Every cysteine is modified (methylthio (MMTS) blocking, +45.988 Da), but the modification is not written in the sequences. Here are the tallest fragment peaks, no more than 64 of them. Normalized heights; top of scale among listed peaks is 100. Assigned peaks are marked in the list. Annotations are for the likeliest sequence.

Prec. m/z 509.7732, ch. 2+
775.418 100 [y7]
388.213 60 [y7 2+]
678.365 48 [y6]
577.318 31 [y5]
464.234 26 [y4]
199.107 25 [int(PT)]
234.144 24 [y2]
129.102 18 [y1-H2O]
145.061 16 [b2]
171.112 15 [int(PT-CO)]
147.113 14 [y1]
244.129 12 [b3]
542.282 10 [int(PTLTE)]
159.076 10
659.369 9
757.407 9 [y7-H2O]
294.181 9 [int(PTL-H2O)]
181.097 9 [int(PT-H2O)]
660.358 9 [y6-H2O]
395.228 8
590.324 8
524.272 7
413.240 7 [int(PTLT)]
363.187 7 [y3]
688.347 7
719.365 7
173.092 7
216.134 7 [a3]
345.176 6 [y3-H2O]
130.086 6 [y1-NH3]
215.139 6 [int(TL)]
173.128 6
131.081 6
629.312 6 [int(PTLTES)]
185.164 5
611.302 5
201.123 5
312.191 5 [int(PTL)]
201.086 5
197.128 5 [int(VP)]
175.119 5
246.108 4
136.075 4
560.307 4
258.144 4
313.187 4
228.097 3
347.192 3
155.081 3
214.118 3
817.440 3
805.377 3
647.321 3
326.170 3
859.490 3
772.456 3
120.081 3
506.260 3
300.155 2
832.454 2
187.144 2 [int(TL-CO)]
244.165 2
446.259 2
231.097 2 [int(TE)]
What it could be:
#1 SGVPTLTESK (prob. 99%)
Bonds covered: 8 of 9 | Protein match: Uncharacterized protein (AXG93_2508s1210, A0A176WDG1) | Protein positions: 262-271 | Species: Marchantia polymorpha
Likely co-fragmented peptide: ADLESTNLR [z=2] - y1 175.119, b3 300.155, y5 590.324, y6 719.365, y7 832.454

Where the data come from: Sample source (organism): Marchantia polymorpha. Cleavage enzyme: trypsin. Peptides were fragmented with HCD and the spectra were recorded on Orbitrap Exploris 480.